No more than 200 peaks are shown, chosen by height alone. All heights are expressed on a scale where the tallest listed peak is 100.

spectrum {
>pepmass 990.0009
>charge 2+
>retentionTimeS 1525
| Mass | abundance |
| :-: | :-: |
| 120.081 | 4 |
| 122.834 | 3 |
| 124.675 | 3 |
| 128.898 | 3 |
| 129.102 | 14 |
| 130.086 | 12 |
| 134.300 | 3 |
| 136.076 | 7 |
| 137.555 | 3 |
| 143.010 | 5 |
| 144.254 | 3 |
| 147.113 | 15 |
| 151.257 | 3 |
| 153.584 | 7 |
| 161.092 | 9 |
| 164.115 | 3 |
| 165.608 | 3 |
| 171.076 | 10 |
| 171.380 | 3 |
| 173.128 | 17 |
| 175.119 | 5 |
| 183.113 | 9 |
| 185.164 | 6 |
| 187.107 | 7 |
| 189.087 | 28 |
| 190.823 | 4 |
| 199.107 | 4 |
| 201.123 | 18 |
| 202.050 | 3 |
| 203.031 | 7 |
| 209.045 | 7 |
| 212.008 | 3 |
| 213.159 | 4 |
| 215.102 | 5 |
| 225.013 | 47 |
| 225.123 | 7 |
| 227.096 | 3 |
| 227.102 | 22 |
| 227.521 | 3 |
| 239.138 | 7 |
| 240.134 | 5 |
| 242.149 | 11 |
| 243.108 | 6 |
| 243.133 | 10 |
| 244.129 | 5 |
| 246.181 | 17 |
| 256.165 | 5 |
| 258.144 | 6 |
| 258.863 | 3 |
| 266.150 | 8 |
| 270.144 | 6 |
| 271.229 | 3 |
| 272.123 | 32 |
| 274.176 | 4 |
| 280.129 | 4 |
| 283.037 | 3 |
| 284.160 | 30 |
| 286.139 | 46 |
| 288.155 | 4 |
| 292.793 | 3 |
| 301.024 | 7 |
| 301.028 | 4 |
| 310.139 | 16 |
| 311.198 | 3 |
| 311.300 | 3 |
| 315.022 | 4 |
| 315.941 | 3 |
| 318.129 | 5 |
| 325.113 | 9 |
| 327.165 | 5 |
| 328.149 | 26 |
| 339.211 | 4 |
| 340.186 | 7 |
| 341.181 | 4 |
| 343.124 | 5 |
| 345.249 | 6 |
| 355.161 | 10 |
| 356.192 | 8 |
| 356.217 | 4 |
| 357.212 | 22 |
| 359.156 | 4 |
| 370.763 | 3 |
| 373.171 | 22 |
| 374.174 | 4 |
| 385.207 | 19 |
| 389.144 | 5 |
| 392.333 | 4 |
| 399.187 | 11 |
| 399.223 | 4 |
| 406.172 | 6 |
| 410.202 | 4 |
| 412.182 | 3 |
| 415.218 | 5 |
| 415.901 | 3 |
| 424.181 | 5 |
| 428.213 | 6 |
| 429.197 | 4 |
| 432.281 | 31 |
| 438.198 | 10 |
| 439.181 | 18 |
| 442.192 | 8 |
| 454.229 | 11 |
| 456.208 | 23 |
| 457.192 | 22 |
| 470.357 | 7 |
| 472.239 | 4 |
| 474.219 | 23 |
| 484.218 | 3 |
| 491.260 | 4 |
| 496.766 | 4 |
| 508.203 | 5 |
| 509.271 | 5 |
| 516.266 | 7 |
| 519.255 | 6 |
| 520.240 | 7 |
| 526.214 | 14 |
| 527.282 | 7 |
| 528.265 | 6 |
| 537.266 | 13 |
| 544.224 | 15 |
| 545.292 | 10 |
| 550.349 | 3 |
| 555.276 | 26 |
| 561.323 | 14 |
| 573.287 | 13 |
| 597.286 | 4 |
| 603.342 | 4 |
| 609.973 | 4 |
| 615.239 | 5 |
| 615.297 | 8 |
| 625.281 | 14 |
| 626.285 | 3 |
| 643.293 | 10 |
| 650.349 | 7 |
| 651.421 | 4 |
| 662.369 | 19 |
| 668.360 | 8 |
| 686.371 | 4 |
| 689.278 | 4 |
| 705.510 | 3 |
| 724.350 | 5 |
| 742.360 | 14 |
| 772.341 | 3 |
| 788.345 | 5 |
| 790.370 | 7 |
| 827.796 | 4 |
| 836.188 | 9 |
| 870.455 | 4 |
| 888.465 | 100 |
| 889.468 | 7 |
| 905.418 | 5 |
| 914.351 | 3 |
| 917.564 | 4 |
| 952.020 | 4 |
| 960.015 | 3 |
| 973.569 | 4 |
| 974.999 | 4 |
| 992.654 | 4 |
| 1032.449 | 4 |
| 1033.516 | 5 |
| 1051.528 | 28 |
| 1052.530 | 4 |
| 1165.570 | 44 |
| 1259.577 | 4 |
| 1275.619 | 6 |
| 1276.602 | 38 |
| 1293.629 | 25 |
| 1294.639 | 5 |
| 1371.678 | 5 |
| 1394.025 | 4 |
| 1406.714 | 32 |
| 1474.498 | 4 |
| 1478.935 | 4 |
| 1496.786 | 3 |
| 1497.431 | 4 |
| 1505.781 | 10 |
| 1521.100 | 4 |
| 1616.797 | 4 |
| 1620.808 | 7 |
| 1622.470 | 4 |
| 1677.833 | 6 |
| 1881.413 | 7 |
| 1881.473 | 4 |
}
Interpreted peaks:
- 129.102: y_1-H2O
- 130.086: y_1-NH3
- 136.076: Imm-Y
- 147.113: y_1
- 161.092: a_2
- 171.076: b_2-H2O
- 173.128: internal-SI-CO
- 183.113: internal-SI-H2O
- 185.164: internal-VI-CO
- 187.107: internal-SV
- 189.087: b_2
- 199.107: internal-PE-CO
- 201.123: internal-SI
- 213.159: internal-VI
- 215.102: internal-DV
- 227.102: internal-PE
- 240.134: internal-SIG-H2O
- 242.149: internal-IQ
- 243.108: internal-QN
- 246.181: y_2
- 258.144: internal-SIG
- 272.123: internal-GDV
- 274.176: a_3
- 284.160: b_3-H2O
- 286.139: internal-IGD
- 310.139: internal-PET-H2O
- 318.129: internal-TES
- 328.149: internal-PET
- 341.181: b_4-H2O
- 345.249: y_3
- 356.192: internal-IQN
- 373.171: internal-SIGD
- 374.174: internal-SIGD+i
- 385.207: internal-IGDV
- 406.172: internal-QNY
- 415.218: internal-ESVV
- 432.281: y_4
- 456.208: b_5-H2O
- 457.192: internal-PETE
- 474.219: b_5
- 519.255: internal-IQNY
- 544.224: internal-PETES
- 545.292: a_6
- 555.276: b_6-H2O
- 561.323: y_5
- 573.287: b_6
- 643.293: internal-PETESV
- 662.369: y_6
- 668.360: b_7-H2O
- 686.371: b_7
- 870.455: y_8-H2O
- 888.465: y_8
- 889.468: y_8+i
- 1033.516: y_9-H2O
- 1051.528: y_9
- 1052.530: y_9+i
- 1165.570: y_10
- 1275.619: y_11-H2O
- 1276.602: y_11-NH3
- 1293.629: y_11
- 1294.639: y_11+i
- 1406.714: y_12
- 1505.781: y_13
- 1620.808: y_14
- 1677.833: y_15
Call: TSIGDVIQNYPETESVVK
Estimated confidence: confident, 99%
Modified residues: none
Monoisotopic mass: 1977.9895 Da
Precursor error: -1.1 ppm
Matched intensity: 60%
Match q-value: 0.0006
Measured neutral mass: 1977.987 Da

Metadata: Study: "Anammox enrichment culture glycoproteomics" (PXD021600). Species in the dataset: Candidatus Kuenenia stuttgartensis and Candidatus Brocadia sapporoensis. Peptides were generated by digestion with trypsin. How were the spectra acquired? On Q Exactive, using HCD.